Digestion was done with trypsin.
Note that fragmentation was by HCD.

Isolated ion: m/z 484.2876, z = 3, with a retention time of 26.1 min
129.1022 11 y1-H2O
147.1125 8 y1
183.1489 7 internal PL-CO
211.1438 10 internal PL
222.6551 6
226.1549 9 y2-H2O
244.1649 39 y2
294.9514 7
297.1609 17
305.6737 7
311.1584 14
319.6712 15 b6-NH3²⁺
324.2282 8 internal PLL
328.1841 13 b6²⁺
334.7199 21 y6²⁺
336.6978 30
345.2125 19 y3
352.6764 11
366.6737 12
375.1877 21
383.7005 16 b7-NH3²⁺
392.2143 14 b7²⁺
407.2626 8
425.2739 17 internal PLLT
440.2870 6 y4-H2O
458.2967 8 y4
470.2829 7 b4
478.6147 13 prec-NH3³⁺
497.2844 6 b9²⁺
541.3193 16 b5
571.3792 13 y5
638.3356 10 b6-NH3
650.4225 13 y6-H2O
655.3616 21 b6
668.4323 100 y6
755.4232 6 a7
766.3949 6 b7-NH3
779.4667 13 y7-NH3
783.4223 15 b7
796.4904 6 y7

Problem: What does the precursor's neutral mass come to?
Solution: 1449.841 Da, calculated as (m/z − 1.00728) × 3.

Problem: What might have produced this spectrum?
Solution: RKANANQPLLTPK
Conf.: almost certain
Other contenders: none

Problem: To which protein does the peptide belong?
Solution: E3 ubiquitin-protein ligase Jade-2 (JADE2, Q9NQC1), residues 435 to 447.